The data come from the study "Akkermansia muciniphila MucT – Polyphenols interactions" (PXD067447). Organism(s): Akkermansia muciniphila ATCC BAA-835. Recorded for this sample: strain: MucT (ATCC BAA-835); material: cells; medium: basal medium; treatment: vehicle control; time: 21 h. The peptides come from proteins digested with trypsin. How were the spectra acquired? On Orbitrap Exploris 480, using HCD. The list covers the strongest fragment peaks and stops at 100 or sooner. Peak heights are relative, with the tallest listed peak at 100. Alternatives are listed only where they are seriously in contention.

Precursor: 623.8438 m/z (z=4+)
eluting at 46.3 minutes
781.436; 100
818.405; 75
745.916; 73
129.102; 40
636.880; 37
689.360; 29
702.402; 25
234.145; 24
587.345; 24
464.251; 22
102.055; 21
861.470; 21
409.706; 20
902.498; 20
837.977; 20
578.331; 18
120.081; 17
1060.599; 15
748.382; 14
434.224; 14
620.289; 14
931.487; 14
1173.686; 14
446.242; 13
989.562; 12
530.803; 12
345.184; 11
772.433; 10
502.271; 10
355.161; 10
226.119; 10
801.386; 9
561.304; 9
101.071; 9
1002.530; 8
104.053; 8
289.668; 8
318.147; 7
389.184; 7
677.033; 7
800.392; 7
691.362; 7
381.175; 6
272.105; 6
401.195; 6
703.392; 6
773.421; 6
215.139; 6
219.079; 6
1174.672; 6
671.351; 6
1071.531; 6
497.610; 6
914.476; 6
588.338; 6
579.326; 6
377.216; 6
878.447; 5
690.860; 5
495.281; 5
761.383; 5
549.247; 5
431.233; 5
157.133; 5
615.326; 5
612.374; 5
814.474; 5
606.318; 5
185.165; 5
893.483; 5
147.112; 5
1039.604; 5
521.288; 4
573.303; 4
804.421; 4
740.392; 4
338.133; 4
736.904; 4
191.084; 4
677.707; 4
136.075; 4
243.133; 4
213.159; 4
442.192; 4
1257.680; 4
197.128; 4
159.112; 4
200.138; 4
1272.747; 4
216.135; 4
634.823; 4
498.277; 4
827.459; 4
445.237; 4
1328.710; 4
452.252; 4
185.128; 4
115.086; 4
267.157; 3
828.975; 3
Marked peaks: 147.112 is y1+ | 234.145 is y2+ | 434.224 is y4+ | 549.247 is y5+ | 620.289 is y6+ | 748.382 is y7+ | 861.470 is y8+ | 431.233 is y8++ | 989.562 is y9+ | 495.281 is y9++ | 1060.599 is y10+ | 530.803 is y10++ | 1173.686 is y11+ | 587.345 is y11++ | 1272.747 is y12+ | 636.880 is y12++ | 702.402 is y13++ | 745.916 is y14++ | 497.610 is y14+++ | 781.436 is y15++ | 521.288 is y15+++ | 837.977 is y16++ | 902.498 is y17++ | 677.033 is y19+++ | 377.216 is b3+ | 464.251 is b4+ | 561.304 is b5+ | 689.360 is b6+ | 345.184 is b6++ | 818.405 is b7+ | 409.706 is b7++ | 931.487 is b8+ | 1002.530 is b9+ | 129.102 is y1-H2O+ | 216.135 is y2-H2O+ | 736.904 is y14-H2O++ | 772.433 is y15-H2O++ | 828.975 is y16-H2O++ | 893.483 is y17-H2O++ | 446.242 is b4-H2O+ | 671.351 is b6-H2O+ | 800.392 is b7-H2O+ | 801.386 is b7-NH3+ | 401.195 is b7-NH3++ | 157.133 is int IA-CO | 185.128 is int IA | 185.165 is int VL-CO | 191.084 is int SM-CO | 200.138 is int AK | 213.159 is int VL | 215.139 is int EI-CO | 219.079 is int SM | 226.119 is int PQ | 243.133 is int EI | 318.147 is int SMV | 355.161 is int PQE | 389.184 is int ASMV | 442.192 is int SPQE | 101.071 is Q immonium | 102.055 is E immonium | 104.053 is M immonium | 120.081 is F immonium
Rank 1: KTFSPQEIASMVLAKLKADAESK
Confidence in the match: 99%
Modified residues: none
Formula: C110H186N28O35S
Theoretical neutral mass: 2491.3356 Da
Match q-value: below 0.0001
Protein: Chaperone protein DnaK (dnaK, B2UKV6)
Taxon: Akkermansia muciniphila
Measured neutral mass: 2491.346 Da
Stretches of unproven order: K1-F3, A20-E21